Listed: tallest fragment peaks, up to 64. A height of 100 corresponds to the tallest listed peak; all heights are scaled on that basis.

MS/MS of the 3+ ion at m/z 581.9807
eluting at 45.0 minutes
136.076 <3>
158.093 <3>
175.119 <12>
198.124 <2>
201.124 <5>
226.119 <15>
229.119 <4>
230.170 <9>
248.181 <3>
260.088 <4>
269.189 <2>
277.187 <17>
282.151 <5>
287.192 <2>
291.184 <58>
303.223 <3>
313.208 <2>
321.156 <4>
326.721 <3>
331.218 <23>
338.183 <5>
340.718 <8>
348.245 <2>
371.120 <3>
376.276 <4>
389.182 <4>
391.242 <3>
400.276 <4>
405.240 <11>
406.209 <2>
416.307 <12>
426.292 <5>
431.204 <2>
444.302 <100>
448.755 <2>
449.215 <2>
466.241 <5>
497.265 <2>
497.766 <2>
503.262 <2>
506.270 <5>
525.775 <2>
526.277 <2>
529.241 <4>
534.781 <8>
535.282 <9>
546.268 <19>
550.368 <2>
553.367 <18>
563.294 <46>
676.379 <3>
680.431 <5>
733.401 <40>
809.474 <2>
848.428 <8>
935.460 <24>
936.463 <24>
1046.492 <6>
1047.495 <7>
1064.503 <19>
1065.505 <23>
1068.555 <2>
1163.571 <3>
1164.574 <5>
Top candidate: (tmt)-TLHVESDGLPQYR
Probability correct: 99%
Runners-up: nothing close
Mods: a TMT 6/10/11-plex tag on the N-terminus
Molecular formula: C74[13C]4H123N20[15N]O24
Matched intensity: 91%
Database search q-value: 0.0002
Protein: LD23292p (Mcr, Q9VLT3)
Residues: 1103-1115
Taxon: Drosophila melanogaster
Observed mass: 1742.920 Da
Marked peaks: imm(Y) = 136.08, y1-NH3 = 158.09, y1 = 175.12, internal PQ-CO = 198.12, internal VE-CO = 201.12, internal PQ = 226.12, internal VE = 229.12, whole tag = 230.17, internal SDG = 260.09, y4^2 = 282.15, b3^2 = 291.18, a1 = 303.22, y2-NH3 = 321.16, b1 = 331.22, y2 = 338.18, b4^2 = 340.72, internal PQY = 389.18, b5^2 = 405.24, a2 = 416.31, b2-H2O = 426.29, b2 = 444.30, b6^2 = 448.76, y3-NH3 = 449.22, y3 = 466.24, b7-H2O^2 = 497.27, b7-H2O^2 isotope = 497.77, b7^2 = 506.27, b8-H2O^2 = 525.78, b8-H2O^2 isotope = 526.28, b8^2 = 534.78, b8^2 isotope = 535.28, y4-NH3 = 546.27, a3 = 553.37, y4 = 563.29, y5 = 676.38, b4 = 680.43, y6 = 733.40, b5 = 809.47, y7 = 848.43, y8 = 935.46, y8 isotope = 936.46, y9-H2O = 1046.49, y9-H2O isotope = 1047.50, y9 = 1064.50, y9 isotope = 1065.51, b8 = 1068.56, y10 = 1163.57

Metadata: The sample derives from Drosophila melanogaster. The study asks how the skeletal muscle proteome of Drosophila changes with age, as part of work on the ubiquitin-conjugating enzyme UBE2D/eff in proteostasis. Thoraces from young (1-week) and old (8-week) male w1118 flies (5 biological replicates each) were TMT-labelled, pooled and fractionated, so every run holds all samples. Sample details: run type: fraction series; strain: w1118; material: thorax (skeletal muscle), male; mixed conditions: age 1 week and 8 weeks; fraction: 14. Proteins were digested with trypsin. Data were collected with HCD fragmentation on Orbitrap Fusion.